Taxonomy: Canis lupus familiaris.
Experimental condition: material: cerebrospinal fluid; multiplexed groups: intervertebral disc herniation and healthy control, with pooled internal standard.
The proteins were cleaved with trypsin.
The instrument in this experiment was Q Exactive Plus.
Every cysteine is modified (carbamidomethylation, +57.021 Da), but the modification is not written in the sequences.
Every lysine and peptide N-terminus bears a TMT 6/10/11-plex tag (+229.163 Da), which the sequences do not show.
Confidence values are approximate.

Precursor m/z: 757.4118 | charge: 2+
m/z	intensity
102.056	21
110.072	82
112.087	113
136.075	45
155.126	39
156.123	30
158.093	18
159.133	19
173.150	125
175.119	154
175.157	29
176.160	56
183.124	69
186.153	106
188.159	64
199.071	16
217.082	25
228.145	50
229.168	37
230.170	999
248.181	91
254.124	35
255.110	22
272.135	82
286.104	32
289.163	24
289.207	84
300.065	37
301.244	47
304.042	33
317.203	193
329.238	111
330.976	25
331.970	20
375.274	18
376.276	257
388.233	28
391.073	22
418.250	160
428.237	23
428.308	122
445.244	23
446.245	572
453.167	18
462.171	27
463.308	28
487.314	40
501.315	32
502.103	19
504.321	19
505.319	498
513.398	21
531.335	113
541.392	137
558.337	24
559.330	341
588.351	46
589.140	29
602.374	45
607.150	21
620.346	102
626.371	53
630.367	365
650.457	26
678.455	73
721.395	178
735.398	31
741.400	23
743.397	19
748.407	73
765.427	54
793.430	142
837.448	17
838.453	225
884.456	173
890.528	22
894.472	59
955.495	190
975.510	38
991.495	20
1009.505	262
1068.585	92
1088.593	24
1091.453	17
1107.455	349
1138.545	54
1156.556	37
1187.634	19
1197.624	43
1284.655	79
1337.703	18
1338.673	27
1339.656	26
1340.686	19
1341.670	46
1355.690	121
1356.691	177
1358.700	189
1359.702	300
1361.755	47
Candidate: SEIAYTDEK
Estimated confidence: almost certain, 99%
Modified residues: only the fixed ones
Precursor error: +0.9 ppm
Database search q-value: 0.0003
Order taken from the database: none
Fragment ions: 102.056 (Imm-E); 136.075 (Imm-Y); 199.071 (int. TD-H2O); 217.082 (int. TD); 230.170 (cleaved tag); 289.207 (a1); 317.203 (b1); 376.276 (y1); 418.250 (a2); 428.237 (b2-H2O); 446.245 (b2); 505.319 (y2); 531.335 (a3); 559.330 (b3); 602.374 (a4); 620.346 (y3); 630.367 (b4); 721.395 (y4); 748.407 (parent-H2O(2+)); 793.430 (b5); 884.456 (y5); 894.472 (b6); 955.495 (y6); 991.495 (b7-H2O); 1009.505 (b7); 1068.585 (y7); 1138.545 (b8); 1197.624 (y8)